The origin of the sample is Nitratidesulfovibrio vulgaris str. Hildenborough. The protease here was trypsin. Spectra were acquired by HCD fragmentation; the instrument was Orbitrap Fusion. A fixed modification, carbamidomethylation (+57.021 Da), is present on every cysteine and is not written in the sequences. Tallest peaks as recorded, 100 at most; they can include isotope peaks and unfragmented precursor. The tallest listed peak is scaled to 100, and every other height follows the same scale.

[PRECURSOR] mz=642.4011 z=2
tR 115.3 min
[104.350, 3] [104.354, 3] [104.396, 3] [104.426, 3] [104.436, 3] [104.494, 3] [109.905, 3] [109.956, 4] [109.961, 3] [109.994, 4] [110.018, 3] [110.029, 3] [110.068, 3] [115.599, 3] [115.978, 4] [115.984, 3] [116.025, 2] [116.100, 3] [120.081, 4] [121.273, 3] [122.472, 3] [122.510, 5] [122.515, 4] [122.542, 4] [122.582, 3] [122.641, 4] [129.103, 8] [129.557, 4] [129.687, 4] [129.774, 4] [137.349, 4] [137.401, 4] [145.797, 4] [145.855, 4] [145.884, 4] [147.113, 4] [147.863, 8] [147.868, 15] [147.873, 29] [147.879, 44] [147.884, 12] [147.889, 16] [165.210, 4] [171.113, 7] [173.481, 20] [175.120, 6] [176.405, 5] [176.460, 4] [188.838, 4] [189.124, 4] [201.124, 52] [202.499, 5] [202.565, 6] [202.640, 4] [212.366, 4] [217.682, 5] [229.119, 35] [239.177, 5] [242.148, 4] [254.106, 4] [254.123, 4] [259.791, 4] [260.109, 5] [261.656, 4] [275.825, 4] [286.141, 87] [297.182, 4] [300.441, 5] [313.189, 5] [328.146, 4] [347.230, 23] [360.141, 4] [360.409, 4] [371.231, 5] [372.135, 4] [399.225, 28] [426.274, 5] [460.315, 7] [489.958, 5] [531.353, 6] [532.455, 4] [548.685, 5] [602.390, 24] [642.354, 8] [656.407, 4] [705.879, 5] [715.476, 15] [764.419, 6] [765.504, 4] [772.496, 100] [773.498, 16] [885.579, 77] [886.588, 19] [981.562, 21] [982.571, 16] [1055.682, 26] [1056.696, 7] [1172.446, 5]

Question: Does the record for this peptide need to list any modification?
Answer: The answer is no.

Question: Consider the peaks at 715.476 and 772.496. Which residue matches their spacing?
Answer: The residue mass of glycine (G) is 57.021, which matches the gap of 57.020.

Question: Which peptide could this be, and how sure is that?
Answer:
1. DLGLLGIAALSLK (prob. 99%)

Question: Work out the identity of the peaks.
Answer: [(129.10, "y1-H2O"), (147.11, "y1"), (171.11, "internal LG"), (201.12, "a2"), (229.12, "b2"), (286.14, "b3"), (313.19, "internal GIAA"), (347.23, "y3"), (371.23, "a4"), (399.23, "b4"), (460.32, "y4"), (531.35, "y5"), (602.39, "y6"), (715.48, "y7"), (772.50, "y8"), (773.50, "y8 isotope"), (885.58, "y9"), (886.59, "y9 isotope"), (1055.68, "y11")]